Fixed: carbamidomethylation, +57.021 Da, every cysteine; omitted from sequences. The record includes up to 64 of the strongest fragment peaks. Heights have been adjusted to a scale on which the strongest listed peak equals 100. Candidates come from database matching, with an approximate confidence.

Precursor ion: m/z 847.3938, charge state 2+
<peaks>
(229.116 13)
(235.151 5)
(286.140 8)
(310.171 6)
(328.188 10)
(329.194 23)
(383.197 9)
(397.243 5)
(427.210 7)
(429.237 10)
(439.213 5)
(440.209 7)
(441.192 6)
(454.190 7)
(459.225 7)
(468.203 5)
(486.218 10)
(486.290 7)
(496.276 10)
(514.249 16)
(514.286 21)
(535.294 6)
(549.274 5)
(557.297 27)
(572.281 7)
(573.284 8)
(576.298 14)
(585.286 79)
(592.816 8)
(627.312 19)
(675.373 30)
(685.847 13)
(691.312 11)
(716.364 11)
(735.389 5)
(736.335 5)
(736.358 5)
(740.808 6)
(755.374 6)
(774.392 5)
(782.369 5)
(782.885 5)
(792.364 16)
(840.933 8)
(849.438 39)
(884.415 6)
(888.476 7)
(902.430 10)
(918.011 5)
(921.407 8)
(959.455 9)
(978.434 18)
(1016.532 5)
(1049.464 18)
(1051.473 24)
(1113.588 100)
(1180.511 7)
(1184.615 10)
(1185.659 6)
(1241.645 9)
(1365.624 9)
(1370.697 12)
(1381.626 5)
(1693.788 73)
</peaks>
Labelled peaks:
329.194: y3
572.281: y6
792.364: y8
921.407: y9
978.434: y10
1049.464: y11
1180.511: y12
782.885: y16^2
514.286: b5
716.364: b7
902.430: b9
959.455: b10
1365.624: b14
383.197: b4-H2O
496.276: b5-H2O
627.312: b6-H2O
755.374: b8-H2O
884.415: b9-H2O
486.290: a5
1693.788: prec
Top candidate: ELASLMAGEGYGGEPGR 0.99
Molecular formula: C71H112N20O26S
Mass error: -2.8 ppm
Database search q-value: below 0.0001
Protein's organism: Caulobacter vibrioides
Order not shown by the fragments: L2-L5, G12-E14, P15-R17

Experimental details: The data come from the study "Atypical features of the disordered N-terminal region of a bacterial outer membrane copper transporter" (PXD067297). This one is from Caulobacter vibrioides NA1000. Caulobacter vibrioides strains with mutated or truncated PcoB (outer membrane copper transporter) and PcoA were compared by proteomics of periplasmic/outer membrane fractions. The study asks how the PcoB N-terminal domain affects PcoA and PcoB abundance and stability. Protease: trypsin. Data acquired on timsTOF Pro.